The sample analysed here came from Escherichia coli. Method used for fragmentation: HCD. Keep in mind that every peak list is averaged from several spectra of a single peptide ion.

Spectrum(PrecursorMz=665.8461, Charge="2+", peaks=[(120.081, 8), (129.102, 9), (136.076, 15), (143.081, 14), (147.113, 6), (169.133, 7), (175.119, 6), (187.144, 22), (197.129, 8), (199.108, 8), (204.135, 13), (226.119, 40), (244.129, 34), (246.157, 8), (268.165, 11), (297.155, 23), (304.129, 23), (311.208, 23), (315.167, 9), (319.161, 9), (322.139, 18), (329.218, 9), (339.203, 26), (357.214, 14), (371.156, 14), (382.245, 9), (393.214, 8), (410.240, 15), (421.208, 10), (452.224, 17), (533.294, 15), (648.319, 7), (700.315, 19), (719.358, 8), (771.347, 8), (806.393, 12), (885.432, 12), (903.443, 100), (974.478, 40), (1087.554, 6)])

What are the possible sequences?
#1 AATIAPSADTLDGK | high

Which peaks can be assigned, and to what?
- y1-H2O, 129.102
- b2, 143.081
- y1, 147.113
- y2, 204.135
- b3-H2O, 226.119
- b3, 244.129
- y3, 319.161
- a4, 329.218
- b4-H2O, 339.203
- b4, 357.214
- PSAD internal, 371.156
- b5-H2O, 410.240
- y9++, 452.224
- y5, 533.294
- y6, 648.319
- y7, 719.358
- y8, 806.393
- y9-H2O, 885.432
- y9, 903.443
- y10, 974.478
- y11, 1087.554